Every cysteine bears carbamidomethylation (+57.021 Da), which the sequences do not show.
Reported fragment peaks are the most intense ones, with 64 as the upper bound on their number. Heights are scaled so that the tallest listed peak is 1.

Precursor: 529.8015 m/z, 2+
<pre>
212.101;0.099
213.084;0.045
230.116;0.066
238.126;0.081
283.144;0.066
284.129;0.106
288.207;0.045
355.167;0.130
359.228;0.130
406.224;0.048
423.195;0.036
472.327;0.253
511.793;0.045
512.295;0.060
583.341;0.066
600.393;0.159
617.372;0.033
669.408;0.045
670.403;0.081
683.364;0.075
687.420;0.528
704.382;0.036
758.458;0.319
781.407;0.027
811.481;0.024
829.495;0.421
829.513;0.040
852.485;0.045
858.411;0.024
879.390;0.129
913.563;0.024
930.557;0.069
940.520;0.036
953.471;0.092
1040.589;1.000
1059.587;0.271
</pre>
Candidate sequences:
  QTAASQLAIR (confidence 99%)
Explained intensity: 52%
Observed mass: 1057.588 Da
Order not fixed by the main ion series: L7-A8, I9-R10
Assignments:
212.101 b2-H2O
213.084 b2-NH3
230.116 b2
283.144 b3-H2O
284.129 b3-NH3
288.207 y2
355.167 b4-NH3
472.327 y4
600.393 y5
669.408 y6-H2O
670.403 y6-NH3
687.420 y6
758.458 y7
811.481 y8-H2O
829.495 y8
930.557 y9

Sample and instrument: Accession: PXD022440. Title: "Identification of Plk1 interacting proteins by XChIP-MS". This sample is of Xenopus laevis origin. The study asks which chromatin-bound and nuclear proteins interact with Polo-like kinase 1 during unperturbed DNA replication in Xenopus egg extracts. Sperm nuclei replicated in extract for 15 or 60 minutes were cross-linked, their chromatin was sheared, and it was immunoprecipitated with anti-Plk1 or pre-immune control serum before shotgun proteomics. The sample: material: chromatin immunoprecipitate from sperm nuclei replicated in egg extract; extract: formaldehyde cross-linked chromatin immunoprecipitation, in-gel tryptic digest. The sample was digested using trypsin. Instrument for these spectra: TripleTOF 4600.